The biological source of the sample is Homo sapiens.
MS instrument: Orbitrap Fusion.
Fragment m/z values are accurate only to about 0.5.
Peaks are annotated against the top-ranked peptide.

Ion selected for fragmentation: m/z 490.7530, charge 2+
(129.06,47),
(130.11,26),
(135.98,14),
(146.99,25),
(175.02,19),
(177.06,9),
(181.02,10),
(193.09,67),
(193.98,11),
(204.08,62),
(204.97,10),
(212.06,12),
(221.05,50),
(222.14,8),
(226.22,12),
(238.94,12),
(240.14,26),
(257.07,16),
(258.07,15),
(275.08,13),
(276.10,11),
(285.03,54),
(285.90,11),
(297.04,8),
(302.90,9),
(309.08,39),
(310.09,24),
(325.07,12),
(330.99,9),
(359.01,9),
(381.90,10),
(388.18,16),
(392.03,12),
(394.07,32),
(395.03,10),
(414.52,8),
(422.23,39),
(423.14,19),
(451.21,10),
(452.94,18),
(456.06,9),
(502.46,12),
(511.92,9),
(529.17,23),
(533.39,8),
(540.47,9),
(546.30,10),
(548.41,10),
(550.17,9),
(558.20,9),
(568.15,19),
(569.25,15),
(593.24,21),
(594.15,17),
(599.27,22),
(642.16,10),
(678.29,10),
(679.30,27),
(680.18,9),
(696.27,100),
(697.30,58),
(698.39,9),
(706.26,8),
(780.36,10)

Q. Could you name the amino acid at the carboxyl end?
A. Lysine, K.

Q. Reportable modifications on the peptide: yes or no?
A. Modified: yes (oxidation on M2).

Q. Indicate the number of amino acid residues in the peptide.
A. The peptide has 8 residues.

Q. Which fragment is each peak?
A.
mz,ion
129.06,y1-H2O
146.99,y1
257.07,a2 or y2-H2O
275.08,y2
285.03,b2
388.18,y3
422.23,y7^2
593.24,b5
599.27,y5
679.30,y6-NH3
680.18,y6-NH3 iso1
696.27,y6
697.30,y6 iso1
706.26,b6

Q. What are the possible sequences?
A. {"HM(ox)PPNLQK": "99%"}

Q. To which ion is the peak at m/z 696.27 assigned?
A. m/z 696.27 is due to y6, that is, the last 6 residues (PPNLQK), charge 1+.

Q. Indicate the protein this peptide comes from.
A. DNA replication complex GINS protein SLD5 (GINS4, Q9BRT9), residues 148 to 155.